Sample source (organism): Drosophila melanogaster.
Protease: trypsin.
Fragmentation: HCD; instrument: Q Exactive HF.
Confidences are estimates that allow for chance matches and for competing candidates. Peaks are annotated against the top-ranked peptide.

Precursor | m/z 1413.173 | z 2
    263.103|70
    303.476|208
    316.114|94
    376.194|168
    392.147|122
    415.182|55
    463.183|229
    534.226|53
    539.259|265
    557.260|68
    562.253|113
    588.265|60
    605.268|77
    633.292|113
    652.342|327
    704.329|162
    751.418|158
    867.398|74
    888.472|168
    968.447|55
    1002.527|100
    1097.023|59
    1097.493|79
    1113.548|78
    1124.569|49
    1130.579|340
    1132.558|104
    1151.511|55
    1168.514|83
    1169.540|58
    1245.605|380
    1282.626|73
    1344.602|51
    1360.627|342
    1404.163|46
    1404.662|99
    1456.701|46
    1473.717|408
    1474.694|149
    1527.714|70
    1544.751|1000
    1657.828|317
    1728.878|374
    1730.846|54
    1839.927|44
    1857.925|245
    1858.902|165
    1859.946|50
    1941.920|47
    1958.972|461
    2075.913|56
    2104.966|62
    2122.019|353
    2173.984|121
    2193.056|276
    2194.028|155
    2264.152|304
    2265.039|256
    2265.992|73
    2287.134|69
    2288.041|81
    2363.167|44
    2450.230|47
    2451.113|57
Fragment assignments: 376.194 y3 +SNR, 539.259 y4 +Y, 652.342 y5 +L, 751.418 y6 +V, 888.472 y7 +H, 1002.527 y8 +N, 1130.579 y9 +Q, 1245.605 y10 +D, 1360.627 y11 +D, 1473.717 y12 +L, 1544.751 y13 +A, 1657.828 y14 +I, 1728.878 y15 +A, 1857.925 y16 +E, 1958.972 y17 +T, 2122.019 y18 +Y, 2193.056 y19 +A, 1097.023 y19^2, 1132.558 y20^2 +A, 2363.167 y21 +V, 263.103 b2 +FD, 392.147 b3 +E, 463.183 b4 +A, 562.253 b5 +V, 633.292 b6 +A, 704.329 b7 +A, 867.398 b8 +Y, 968.447 b9 +T, 1097.493 b10 +E, 1168.514 b11 +A, 2173.984 b20, 1113.548 y9-NH3, 1456.701 y12-NH3, 1527.714 y13-NH3, 1839.927 y16-H2O, 1941.920 y17-NH3, 1404.163 precursor-H2O^2, 1404.662 precursor-NH3^2, 316.114 DEA internal, 415.182 DEAV internal
Ranking:
* FDEAVAAYTEAIALDDQNHVLYSNR, secure
Formula: C124H185N33O43
Theoretical neutral mass: 2824.3304 Da
Matched intensity: 77%
Bonds covered: 21 of 24
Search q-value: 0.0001
From protein: Stress-induced-phosphoprotein 1 (Stip1, Q9VPN5)
Neutral mass: 2824.331 Da
Order not shown by the fragments: F1-D2, S23-R25